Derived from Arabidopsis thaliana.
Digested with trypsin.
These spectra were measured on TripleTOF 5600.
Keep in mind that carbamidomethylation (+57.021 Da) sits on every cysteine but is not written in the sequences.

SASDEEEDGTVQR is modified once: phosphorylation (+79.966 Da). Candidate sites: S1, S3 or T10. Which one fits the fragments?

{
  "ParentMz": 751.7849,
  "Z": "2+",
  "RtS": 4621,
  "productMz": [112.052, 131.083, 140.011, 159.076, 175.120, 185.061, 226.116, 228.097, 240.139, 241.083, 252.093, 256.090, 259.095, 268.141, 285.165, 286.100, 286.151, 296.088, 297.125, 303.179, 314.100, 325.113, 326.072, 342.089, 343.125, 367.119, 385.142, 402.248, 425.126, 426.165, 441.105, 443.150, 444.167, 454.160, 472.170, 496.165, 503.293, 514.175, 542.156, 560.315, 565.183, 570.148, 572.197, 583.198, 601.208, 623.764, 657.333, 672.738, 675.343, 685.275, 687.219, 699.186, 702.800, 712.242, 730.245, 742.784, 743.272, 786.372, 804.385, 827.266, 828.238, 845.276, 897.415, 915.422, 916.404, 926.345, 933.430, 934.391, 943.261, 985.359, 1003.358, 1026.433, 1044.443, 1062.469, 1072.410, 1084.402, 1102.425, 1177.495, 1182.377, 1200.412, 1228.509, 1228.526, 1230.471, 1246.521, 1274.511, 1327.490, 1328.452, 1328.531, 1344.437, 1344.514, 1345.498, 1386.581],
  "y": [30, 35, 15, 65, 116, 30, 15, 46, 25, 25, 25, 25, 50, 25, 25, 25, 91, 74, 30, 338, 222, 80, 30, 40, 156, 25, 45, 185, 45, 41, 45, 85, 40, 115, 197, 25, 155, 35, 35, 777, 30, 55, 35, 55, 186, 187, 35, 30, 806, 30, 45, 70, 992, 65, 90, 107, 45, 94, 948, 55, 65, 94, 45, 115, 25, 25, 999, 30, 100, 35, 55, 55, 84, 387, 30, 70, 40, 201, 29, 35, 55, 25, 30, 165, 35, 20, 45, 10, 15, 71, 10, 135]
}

Checked against b2 at 159.076, y11²⁺ at 672.738 and y11 at 1344.514: S3 fits, no fit for S1. The fragment evidence, y6 at 675.343, y7 at 804.385 and y8 at 933.430, agrees with S3 but not with T10. SAS[Phospho]DEEEDGTVQR, modified at S3.

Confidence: very strong, 99%
Annotation:
* 131.083 = a2
* 159.076 = b2
* 175.120 = y1
* 228.097 = b3-H3PO4
* 241.083 = EE-H2O internal
* 259.095 = EE internal
* 285.165 = y2-H2O
* 286.151 = y2-NH3
* 303.179 = y2
* 326.072 = b3
* 343.125 = b4-H3PO4
* 402.248 = y3
* 441.105 = b4
* 472.170 = b5-H3PO4
* 503.293 = y4
* 560.315 = y5
* 570.148 = b5
* 601.208 = b6-H3PO4
* 623.764 = y11-H3PO4²⁺
* 657.333 = y6-H2O
* 672.738 = y11²⁺
* 675.343 = y6
* 699.186 = b6
* 702.800 = precursor-H3PO4²⁺
* 730.245 = b7-H3PO4
* 742.784 = precursor-H2O²⁺
* 743.272 = precursor-NH3²⁺
* 786.372 = y7-H2O
* 804.385 = y7
* 828.238 = b7
* 845.276 = b8-H3PO4
* 915.422 = y8-H2O
* 916.404 = y8-NH3
* 933.430 = y8
* 943.261 = b8
* 1003.358 = b10-H3PO4
* 1044.443 = y9-H2O
* 1062.469 = y9
* 1102.425 = b11-H3PO4
* 1177.495 = y10
* 1182.377 = b11-H2O
* 1200.412 = b11
* 1230.471 = b12-H3PO4
* 1246.521 = y11-H3PO4
* 1327.490 = y11-NH3
* 1328.452 = b12
* 1344.514 = y11